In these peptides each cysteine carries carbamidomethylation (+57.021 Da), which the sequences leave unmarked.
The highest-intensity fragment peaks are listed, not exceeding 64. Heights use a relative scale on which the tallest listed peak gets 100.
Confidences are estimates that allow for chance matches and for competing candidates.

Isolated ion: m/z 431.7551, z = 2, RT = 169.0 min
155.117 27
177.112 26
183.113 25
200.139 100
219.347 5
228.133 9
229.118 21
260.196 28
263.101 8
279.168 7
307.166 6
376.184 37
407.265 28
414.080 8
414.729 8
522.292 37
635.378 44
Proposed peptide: NILDFLK (80%); NLLDFLK (20%)
Measured neutral mass: 861.496 Da
Peak assignments (first sequence): y2 = 260.20, y3 = 407.27, y4 = 522.29, y5 = 635.38, b2 = 228.13, a2 = 200.14, int LD = 229.12, int DF = 263.10, int LDF = 376.18

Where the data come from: In terms of species, the sample is from Pseudomonas aeruginosa PAO1. Recorded for this sample: material: cells; medium: M9 minimal medium; time: 16 h (mid-log phase). The protein sample was treated with trypsin for digestion. Data acquired on Q Exactive.